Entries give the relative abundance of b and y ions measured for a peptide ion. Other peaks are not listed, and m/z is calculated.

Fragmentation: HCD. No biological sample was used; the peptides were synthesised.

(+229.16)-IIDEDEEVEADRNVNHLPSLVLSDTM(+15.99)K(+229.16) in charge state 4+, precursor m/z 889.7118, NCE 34
ion at 343.254, 14 [b1]
ion at 376.276, 21 [y1]
ion at 456.338, 5 [b2]
ion at 523.311, 7 [y2]
ion at 571.365, 17 [b3]
ion at 624.359, 11 [y3]
ion at 668.373, 3 [y10++]
ion at 700.408, 7 [b4]
ion at 703.341, 19 [b16+++]
ion at 739.386, 7 [y4]
ion at 741.036, 8 [b17+++]
ion at 773.387, 2 [b18+++]
ion at 802.398, 4 [b19+++]
ion at 815.435, 18 [b5]
ion at 822.402, 5 [b12++]
ion at 826.418, 23 [y5]
ion at 840.092, 2 [b20+++]
ion at 879.423, 10 [b13++]
ion at 928.957, 14 [b14++]
ion at 939.502, 18 [y6]
ion at 944.477, 9 [b6]
ion at 985.979, 100 [b15++]
ion at 1038.570, 7 [y7]
ion at 1054.508, 47 [b16++]
ion at 1073.520, 15 [b7]
ion at 1111.050, 22 [b17++]
ion at 1151.654, 2 [y8]
ion at 1172.588, 5 [b8]
ion at 1238.686, 2 [y9]
ion at 1301.631, 5 [b9]
ion at 1335.739, 13 [y10]
ion at 1487.695, 6 [b11]

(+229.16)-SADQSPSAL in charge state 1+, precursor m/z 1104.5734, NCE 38
ion at 317.202, 16 [b1]
ion at 387.224, 7 [y4]
ion at 388.239, 17 [b2]
ion at 503.266, 100 [b3]
ion at 631.325, 43 [b4]
ion at 718.357, 24 [b5]
ion at 815.410, 2 [b6]
ion at 902.442, 5 [b7]
ion at 973.479, 2 [b8]

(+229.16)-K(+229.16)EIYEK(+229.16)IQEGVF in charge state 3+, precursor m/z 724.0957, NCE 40
ion at 166.086, 34 [y1]
ion at 265.155, 8 [y2]
ion at 294.218, 15 [b1++]
ion at 358.739, 100 [b2++]
ion at 415.281, 38 [b3++]
ion at 496.813, 24 [b4++]
ion at 561.334, 32 [b5++]
ion at 587.428, 13 [b1]
ion at 716.471, 14 [b2]
ion at 739.963, 44 [b6++]
ion at 796.505, 18 [b7++]
ion at 829.555, 14 [b3]
ion at 860.534, 21 [b8++]
ion at 925.056, 15 [b9++]
ion at 953.566, 24 [b10++]
ion at 992.618, 9 [b4]
ion at 1121.661, 14 [b5]
ion at 1341.725, 4 [y9]

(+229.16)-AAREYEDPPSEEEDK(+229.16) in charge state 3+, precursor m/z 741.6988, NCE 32
ion at 376.276, 6 [y1]
ion at 475.251, 3 [b6++]
ion at 491.303, 2 [y2]
ion at 531.761, 1 [y7++]
ion at 532.764, 100 [b7++]
ion at 580.288, 8 [y8++]
ion at 581.291, 3 [b8++]
ion at 620.345, 2 [y3]
ion at 737.854, 1 [b11++]
ion at 749.388, 2 [y4]
ion at 878.430, 1 [y5]
ion at 924.410, 1 [b14++]
ion at 965.462, 2 [y6]
ion at 1062.515, 3 [y7]
ion at 1064.521, 7 [b7]
ion at 1159.568, 26 [y8]
ion at 1161.574, 4 [b8]

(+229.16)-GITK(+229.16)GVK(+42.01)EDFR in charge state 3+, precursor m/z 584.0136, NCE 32
ion at 175.119, 5 [y1]
ion at 287.192, 1 [b1]
ion at 322.187, 100 [y2]
ion at 400.276, 2 [b2]
ion at 429.794, 3 [b4++]
ion at 437.214, 2 [y3]
ion at 458.305, 1 [b5++]
ion at 507.839, 5 [b6++]
ion at 592.892, 6 [b7++]
ion at 657.413, 6 [b8++]
ion at 675.883, 1 [y9++]
ion at 714.927, 78 [b9++]
ion at 788.461, 2 [b10++]

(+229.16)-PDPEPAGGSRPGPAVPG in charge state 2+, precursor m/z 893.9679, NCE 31
ion at 173.092, 4 [y2]
ion at 442.250, 59 [b2]
ion at 597.309, 2 [b10++]
ion at 668.345, 6 [b4]
ion at 758.391, 1 [b14++]
ion at 807.925, 11 [b15++]
ion at 894.479, 100 [y10]
ion at 1119.591, 6 [y13]
ion at 1345.686, 21 [y15]

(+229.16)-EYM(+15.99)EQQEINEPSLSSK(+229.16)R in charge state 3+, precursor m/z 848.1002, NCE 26
ion at 175.119, 8 [y1]
ion at 353.724, 3 [y4++]
ion at 359.213, 14 [b1]
ion at 502.309, 100 [y7++]
ion at 522.276, 5 [b2]
ion at 566.830, 8 [y8++]
ion at 623.851, 14 [y9++]
ion at 669.312, 8 [b3]
ion at 680.393, 28 [y10++]
ion at 744.915, 6 [y11++]
ion at 808.944, 8 [y12++]
ion at 872.973, 19 [y13++]
ion at 906.557, 5 [y6]
ion at 926.413, 14 [b5]
ion at 937.495, 11 [y14++]
ion at 1003.610, 39 [y7]
ion at 1011.012, 5 [y15++]
ion at 1054.471, 8 [b6]
ion at 1092.544, 19 [y16++]
ion at 1132.652, 5 [y8]
ion at 1183.514, 20 [b7]
ion at 1184.591, 15 [b16++]
ion at 1246.695, 13 [y9]
ion at 1296.598, 9 [b8]
ion at 1539.683, 23 [b10]

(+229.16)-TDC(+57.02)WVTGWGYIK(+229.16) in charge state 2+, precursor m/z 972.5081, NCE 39
ion at 331.218, 20 [b1]
ion at 376.276, 100 [y1]
ion at 446.245, 80 [b2]
ion at 489.360, 43 [y2]
ion at 606.275, 47 [b3]
ion at 652.423, 12 [y3]
ion at 709.445, 39 [y4]
ion at 792.355, 61 [b4]
ion at 891.423, 49 [b5]
ion at 895.524, 12 [y5]
ion at 952.545, 30 [y6]
ion at 992.471, 20 [b6]
ion at 1049.492, 15 [b7]
ion at 1053.593, 47 [y7]
ion at 1152.661, 16 [y8]
ion at 1235.572, 13 [b8]
ion at 1292.593, 19 [b9]
ion at 1498.771, 12 [y10]

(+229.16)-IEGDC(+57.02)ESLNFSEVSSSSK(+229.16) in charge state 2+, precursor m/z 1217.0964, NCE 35
ion at 343.254, 71 [b1]
ion at 376.276, 69 [y1]
ion at 463.308, 40 [y2]
ion at 472.297, 66 [b2]
ion at 529.318, 10 [b3]
ion at 550.340, 44 [y3]
ion at 637.372, 43 [y4]
ion at 644.345, 100 [b4]
ion at 724.404, 99 [y5]
ion at 804.376, 17 [b5]
ion at 823.472, 51 [y6]
ion at 933.419, 40 [b6]
ion at 952.515, 27 [y7]
ion at 1020.451, 50 [b7]
ion at 1039.547, 61 [y8]
ion at 1133.535, 33 [b8]
ion at 1186.615, 43 [y9]
ion at 1247.578, 63 [b9]
ion at 1300.658, 38 [y10]
ion at 1394.646, 27 [b10]
ion at 1413.742, 20 [y11]
ion at 1481.678, 14 [b11]
ion at 1500.774, 24 [y12]
ion at 1610.721, 24 [b12]
ion at 1709.789, 21 [b13]
ion at 1789.848, 16 [y14]

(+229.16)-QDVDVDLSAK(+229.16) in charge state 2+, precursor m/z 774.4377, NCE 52
ion at 358.229, 46 [b1]
ion at 376.276, 22 [y1]
ion at 447.313, 9 [y2]
ion at 473.256, 100 [b2]
ion at 534.345, 8 [y3]
ion at 572.324, 9 [b3]
ion at 647.429, 4 [y4]
ion at 687.351, 35 [b4]
ion at 786.419, 2 [b5]
ion at 901.446, 9 [b6]

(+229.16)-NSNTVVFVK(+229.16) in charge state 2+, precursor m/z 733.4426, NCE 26
ion at 344.213, 36 [b1]
ion at 376.276, 100 [y1]
ion at 431.245, 23 [b2]
ion at 475.344, 40 [y2]
ion at 545.288, 25 [b3]
ion at 622.413, 79 [y3]
ion at 646.336, 36 [b4]
ion at 721.481, 71 [y4]
ion at 745.404, 67 [b5]
ion at 820.549, 30 [y5]
ion at 844.473, 79 [b6]
ion at 921.597, 19 [y6]
ion at 991.541, 45 [b7]
ion at 1035.640, 17 [y7]
ion at 1090.609, 52 [b8]
ion at 1122.672, 27 [y8]

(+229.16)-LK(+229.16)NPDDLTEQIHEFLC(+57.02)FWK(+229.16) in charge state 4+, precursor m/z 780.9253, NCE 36
ion at 343.254, 9 [b1]
ion at 376.276, 63 [y1]
ion at 407.781, 11 [b3++]
ion at 513.821, 23 [b5++]
ion at 562.355, 39 [y2]
ion at 571.335, 35 [b6++]
ion at 621.684, 44 [b12+++]
ion at 627.877, 18 [b7++]
ion at 664.698, 77 [b13+++]
ion at 678.400, 22 [b8++]
ion at 698.358, 9 [y8++]
ion at 709.423, 29 [y3]
ion at 713.721, 39 [b14+++]
ion at 742.922, 43 [b9++]
ion at 751.416, 33 [b15+++]
ion at 806.951, 100 [b10++]
ion at 863.493, 62 [b11++]
ion at 869.454, 55 [y4]
ion at 982.538, 42 [y5]
ion at 990.516, 8 [y13++]
ion at 1129.607, 31 [y6]
ion at 1258.649, 23 [y7]
ion at 1395.708, 7 [y8]